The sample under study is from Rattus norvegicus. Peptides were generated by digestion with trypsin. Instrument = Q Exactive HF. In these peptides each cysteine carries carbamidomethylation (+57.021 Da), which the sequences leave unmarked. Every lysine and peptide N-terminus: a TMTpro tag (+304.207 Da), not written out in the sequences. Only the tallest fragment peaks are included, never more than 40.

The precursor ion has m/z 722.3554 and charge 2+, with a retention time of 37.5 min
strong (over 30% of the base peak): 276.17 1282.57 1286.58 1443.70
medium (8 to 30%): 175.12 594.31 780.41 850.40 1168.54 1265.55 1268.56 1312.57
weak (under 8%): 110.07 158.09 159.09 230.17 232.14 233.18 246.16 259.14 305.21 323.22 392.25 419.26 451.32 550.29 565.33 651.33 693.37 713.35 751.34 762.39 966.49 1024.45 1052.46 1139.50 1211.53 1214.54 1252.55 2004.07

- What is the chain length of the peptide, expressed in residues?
  The peptide is 10 residues long.

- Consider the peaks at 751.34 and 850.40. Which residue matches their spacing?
  The match is valine (V): gap 99.06, residue mass 99.07.

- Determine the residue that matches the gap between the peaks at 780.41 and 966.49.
  Observed 186.08, residue mass 186.08, matched to tryptophan (W).

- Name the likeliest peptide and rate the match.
  SSDVSWSDTR
Confidence in the match: 0.99
Other possibilities: none

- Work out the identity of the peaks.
  precursor 1443.70 | y_2 276.17 | y_7 850.40 | b_8 1168.54 | b_3 594.31 | y_1 175.12 | b_5 780.41 | b_4 693.37 | W immonium 159.09 | precursor-H2O++ 713.35 | whole tag 305.21 | y_2-NH3 259.14 | y_6 751.34 | y_9 1052.46 | y_1-NH3 158.09 | b_1 392.25 | b_5-H2O 762.39 | b_6 966.49